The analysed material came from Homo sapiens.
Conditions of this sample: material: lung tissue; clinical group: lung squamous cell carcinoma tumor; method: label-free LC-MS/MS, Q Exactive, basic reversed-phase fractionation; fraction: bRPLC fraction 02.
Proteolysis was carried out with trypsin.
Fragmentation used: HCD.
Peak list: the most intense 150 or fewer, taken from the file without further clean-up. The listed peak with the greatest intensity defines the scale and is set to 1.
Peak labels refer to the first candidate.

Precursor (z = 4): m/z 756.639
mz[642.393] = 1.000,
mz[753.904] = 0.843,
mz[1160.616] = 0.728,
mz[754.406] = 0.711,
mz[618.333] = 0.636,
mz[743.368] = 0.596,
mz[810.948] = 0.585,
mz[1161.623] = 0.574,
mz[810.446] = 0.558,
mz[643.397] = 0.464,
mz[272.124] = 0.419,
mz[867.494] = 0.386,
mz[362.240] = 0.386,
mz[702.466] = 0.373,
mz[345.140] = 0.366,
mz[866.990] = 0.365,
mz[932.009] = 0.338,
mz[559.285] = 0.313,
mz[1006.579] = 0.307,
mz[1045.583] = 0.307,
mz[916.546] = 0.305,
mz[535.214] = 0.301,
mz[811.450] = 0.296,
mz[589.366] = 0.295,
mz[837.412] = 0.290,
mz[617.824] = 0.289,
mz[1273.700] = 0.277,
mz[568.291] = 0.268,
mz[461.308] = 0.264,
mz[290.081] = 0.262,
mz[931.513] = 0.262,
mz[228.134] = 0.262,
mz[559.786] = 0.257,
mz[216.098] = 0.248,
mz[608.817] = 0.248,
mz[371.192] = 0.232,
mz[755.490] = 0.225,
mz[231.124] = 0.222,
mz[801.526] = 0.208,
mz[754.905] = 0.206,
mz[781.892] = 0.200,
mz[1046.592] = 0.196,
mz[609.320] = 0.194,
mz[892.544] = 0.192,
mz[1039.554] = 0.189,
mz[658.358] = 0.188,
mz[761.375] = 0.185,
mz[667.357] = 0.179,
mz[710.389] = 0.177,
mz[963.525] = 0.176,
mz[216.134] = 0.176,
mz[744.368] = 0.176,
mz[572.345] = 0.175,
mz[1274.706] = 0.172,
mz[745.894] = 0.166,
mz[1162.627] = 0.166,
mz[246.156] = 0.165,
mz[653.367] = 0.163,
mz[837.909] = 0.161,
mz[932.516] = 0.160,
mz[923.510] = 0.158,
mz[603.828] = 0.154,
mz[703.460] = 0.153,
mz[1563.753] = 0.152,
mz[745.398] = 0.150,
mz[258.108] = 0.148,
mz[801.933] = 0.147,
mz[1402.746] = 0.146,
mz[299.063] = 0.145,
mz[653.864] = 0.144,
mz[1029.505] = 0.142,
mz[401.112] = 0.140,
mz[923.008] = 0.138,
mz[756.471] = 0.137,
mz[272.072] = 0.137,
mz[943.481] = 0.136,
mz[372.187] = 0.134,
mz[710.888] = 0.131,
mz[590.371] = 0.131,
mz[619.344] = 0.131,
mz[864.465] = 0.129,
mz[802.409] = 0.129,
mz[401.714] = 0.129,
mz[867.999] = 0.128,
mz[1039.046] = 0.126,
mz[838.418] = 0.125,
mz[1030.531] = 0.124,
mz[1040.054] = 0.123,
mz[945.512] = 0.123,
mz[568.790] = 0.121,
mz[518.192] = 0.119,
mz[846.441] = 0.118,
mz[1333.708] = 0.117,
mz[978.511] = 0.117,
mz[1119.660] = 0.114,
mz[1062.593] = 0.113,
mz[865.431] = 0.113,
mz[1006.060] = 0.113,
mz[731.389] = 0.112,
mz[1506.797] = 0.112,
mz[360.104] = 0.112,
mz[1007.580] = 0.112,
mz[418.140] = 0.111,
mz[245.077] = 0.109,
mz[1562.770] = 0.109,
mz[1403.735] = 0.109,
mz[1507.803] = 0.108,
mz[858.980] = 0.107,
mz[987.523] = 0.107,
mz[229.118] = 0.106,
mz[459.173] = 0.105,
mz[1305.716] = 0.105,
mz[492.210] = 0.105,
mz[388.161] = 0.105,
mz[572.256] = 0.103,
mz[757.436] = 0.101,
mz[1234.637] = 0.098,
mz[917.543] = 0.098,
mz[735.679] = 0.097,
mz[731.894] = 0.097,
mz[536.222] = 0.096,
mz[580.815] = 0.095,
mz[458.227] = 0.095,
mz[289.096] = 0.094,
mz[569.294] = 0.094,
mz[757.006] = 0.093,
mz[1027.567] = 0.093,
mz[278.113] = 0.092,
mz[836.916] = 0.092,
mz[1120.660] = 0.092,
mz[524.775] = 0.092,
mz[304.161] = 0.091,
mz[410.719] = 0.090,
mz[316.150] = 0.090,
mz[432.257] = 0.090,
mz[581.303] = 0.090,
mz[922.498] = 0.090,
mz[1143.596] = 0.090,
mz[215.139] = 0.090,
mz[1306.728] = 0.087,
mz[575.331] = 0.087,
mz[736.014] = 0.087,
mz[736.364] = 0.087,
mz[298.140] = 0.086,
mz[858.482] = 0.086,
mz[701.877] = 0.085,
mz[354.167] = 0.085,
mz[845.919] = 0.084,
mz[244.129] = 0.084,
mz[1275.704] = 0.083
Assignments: y3 = 362.240, y4 = 461.308, y5 = 589.366, y7 = 801.526, y8 = 916.546, y9 = 1045.583, y10 = 1160.616, y10++ = 580.815, y11 = 1273.700, y12 = 1402.746, y12++ = 701.877, y13 = 1562.770, y13++ = 781.892, y14++ = 845.919, b2 = 272.124, b3 = 371.192, b7++ = 410.719, b9++ = 524.775, b10++ = 568.291, b11 = 1234.637, b11++ = 617.824, b12 = 1333.708, b12++ = 667.357, b13++ = 731.389, y5-NH3 = 572.345, y9-H2O = 1027.567, y10-NH3 = 1143.596, y14-H2O++ = 836.916, y14-NH3++ = 837.412, b5-H2O = 618.333, b7-H2O++ = 401.714, b9-H2O = 1030.531, b10-H2O++ = 559.285, b11-H2O++ = 608.817, b12-H2O++ = 658.358, a2 = 244.129, a12 = 1305.716, int(SVE-H2O) = 298.140, int(SVE) = 316.150, int(DED) = 360.104, int(QC(cam)E) = 418.140, int(DEDV) = 459.173, int(C(cam)EID) = 518.192, b10-H2O++ iso1 = 559.786, b10++ iso1 = 568.790, b10++ iso2 = 569.294, y5 iso1 = 590.371, b11-H2O++ iso1 = 609.320, b13++ iso1 = 731.894, y14-NH3++ iso1 = 837.909, y14-NH3++ iso2 = 838.418, y8 iso1 = 917.543, y9 iso1 = 1046.592, y10 iso1 = 1161.623, y10 iso2 = 1162.627, y11 iso1 = 1274.706, y11 iso2 = 1275.704, a12 iso1 = 1306.728
Likeliest peptide: (carb)-EVVKHPSVESVVQC(cam)EIDEDVIQVSKK, probability 99%
Modified residues: carbamylation on the N-terminus and carbamidomethylation on C14; Explained intensity: 38%; Backbone bonds with an ion: 17 of 25; Protein: Spermidine synthase (SRM, P19623); Species: Homo sapiens; Precursor neutral mass: 3022.527 Da